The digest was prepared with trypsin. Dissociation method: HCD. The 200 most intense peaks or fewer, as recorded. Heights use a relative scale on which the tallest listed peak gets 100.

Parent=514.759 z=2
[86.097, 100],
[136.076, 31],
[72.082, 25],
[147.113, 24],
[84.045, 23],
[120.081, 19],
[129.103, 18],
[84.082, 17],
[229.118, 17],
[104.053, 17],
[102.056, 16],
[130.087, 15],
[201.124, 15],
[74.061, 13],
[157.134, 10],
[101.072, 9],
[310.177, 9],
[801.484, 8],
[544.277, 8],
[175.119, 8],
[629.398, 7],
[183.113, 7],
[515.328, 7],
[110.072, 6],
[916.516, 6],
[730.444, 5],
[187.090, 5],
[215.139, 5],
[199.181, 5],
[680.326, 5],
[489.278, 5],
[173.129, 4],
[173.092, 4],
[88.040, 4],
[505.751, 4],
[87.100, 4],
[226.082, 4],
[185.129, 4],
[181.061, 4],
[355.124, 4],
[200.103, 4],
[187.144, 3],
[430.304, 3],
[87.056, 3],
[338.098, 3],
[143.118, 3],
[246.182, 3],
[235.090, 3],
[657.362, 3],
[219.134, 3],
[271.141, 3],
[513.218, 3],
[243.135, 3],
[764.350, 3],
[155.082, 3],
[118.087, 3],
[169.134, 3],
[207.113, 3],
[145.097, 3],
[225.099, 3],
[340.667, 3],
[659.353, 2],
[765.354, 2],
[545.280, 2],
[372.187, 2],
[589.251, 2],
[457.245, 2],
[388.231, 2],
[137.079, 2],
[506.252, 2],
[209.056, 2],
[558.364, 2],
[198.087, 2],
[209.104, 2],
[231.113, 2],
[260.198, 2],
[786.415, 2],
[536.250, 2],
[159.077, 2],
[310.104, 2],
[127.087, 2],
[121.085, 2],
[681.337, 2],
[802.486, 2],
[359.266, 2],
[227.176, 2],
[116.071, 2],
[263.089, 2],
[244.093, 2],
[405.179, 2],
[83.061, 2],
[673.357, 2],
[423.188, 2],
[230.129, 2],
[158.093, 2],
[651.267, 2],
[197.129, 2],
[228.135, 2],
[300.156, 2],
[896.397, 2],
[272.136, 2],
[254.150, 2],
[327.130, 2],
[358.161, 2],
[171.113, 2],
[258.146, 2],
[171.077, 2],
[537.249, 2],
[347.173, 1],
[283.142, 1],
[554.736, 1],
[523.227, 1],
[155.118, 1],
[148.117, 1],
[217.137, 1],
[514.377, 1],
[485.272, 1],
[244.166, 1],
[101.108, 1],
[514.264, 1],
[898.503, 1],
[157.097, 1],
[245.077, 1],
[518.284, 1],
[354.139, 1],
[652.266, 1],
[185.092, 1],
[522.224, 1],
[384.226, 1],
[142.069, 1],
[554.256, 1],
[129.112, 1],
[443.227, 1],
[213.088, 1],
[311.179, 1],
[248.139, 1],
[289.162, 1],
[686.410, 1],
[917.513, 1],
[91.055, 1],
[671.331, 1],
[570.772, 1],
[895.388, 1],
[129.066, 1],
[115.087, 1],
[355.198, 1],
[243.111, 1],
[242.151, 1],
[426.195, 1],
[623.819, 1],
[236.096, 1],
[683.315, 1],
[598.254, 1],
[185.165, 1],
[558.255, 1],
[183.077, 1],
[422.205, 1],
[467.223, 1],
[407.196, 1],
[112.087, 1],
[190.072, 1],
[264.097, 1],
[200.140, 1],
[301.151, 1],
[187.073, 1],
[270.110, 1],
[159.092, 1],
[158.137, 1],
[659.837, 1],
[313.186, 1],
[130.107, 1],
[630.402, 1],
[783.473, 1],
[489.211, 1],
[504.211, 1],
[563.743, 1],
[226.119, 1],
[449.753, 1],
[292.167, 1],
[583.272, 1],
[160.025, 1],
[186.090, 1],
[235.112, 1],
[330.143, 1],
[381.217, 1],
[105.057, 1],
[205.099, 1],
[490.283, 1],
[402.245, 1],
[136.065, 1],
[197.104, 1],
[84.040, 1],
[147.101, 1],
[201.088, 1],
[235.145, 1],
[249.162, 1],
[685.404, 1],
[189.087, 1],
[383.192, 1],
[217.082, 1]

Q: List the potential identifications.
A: QNELSFYK
Match probability: 99%

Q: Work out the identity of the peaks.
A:
84.045: Imm-E-18
84.082: Imm-K-17
86.097: Imm-L/I
87.056: Imm-N
87.100: Imm-L/I 13C
101.072: a_1
101.108: Imm-K
102.056: Imm-E
120.081: Imm-F
121.085: Imm-F 13C
129.103: y_1-18
130.087: y_1-17
130.107: y_1-18 13C
136.076: Imm-Y
137.079: Imm-Y 13C
147.113: y_1
148.117: y_1 13C
225.099: b_2-18
226.082: b_2-17
243.111: b_2
292.167: y_2-18
310.177: y_2
311.179: y_2 13C
354.139: b_3-18
355.124: b_3-17
457.245: y_3
467.223: b_4-18
505.751: parent-18^2
506.252: parent-18^2 13C
544.277: y_4
545.280: y_4 13C
554.256: b_5-18
657.362: y_5
Further peaks fit a co-eluting peptide: LDATAQALVK, 2+, precursor 515.30. Ions: b_2 229.118, y_2 246.182, b_3 300.156, y_3 359.266, y_4 430.304, y_5 558.364, y_6 629.398, y_7 730.444, y_8 801.484, y_9 916.516